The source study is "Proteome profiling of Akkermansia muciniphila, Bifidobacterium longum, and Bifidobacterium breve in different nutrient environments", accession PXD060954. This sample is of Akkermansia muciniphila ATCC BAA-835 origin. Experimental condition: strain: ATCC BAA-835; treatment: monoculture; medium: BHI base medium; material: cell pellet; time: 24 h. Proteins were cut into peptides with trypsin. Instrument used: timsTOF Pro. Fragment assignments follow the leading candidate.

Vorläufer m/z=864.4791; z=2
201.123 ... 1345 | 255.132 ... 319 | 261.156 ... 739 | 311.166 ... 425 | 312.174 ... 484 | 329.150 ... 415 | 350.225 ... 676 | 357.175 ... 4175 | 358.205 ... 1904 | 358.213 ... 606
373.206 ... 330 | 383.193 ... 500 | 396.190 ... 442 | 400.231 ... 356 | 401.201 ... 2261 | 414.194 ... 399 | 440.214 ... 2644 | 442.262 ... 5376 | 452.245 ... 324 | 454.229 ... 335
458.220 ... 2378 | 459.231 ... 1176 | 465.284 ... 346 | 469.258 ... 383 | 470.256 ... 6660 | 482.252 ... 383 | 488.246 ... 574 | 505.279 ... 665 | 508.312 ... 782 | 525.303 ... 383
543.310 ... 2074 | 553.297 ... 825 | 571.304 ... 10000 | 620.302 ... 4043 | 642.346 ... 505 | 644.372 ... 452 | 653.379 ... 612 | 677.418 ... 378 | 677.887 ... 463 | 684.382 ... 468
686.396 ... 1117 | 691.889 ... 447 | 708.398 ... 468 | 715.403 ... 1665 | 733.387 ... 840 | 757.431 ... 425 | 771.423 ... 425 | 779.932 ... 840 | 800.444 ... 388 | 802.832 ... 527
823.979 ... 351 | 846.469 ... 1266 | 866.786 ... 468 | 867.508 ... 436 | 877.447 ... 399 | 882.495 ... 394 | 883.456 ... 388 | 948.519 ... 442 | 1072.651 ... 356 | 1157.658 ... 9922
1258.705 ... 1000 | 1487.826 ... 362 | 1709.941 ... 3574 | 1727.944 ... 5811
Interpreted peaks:
261.156  y_2 +NK
358.205  y_3 +P
505.279  y_4 +F
620.302  y_5 +D
733.387  y_6 +L
846.469  y_7 +L
1157.658  y_10 +PLT
1258.705  y_11 +T
686.396  y_12^2 +I
357.175  b_4
470.256  b_5 +I
571.304  b_6 +T
882.495  b_9 +PLT
488.246  y_4-NH3
677.887  y_12-NH3^2
452.245  b_5-H2O
553.297  b_6-H2O
442.262  a_5
543.310  a_6
1727.944  prec
401.201  ADIT internal
Candidates, best first:
1) GIADITPLTLLDFPNK (prob. 0.99)
Modifications: none | Formula: C80H130N18O24 | Theoretical neutral mass: 1726.9505 Da | Precursor error: -4.0 ppm | Share of listed intensity explained: 67% | Backbone bonds with an ion: 9 of 15 | Organism: Akkermansia muciniphila | Residues whose order the peaks leave open: G1-D4, P7-T9, N15-K16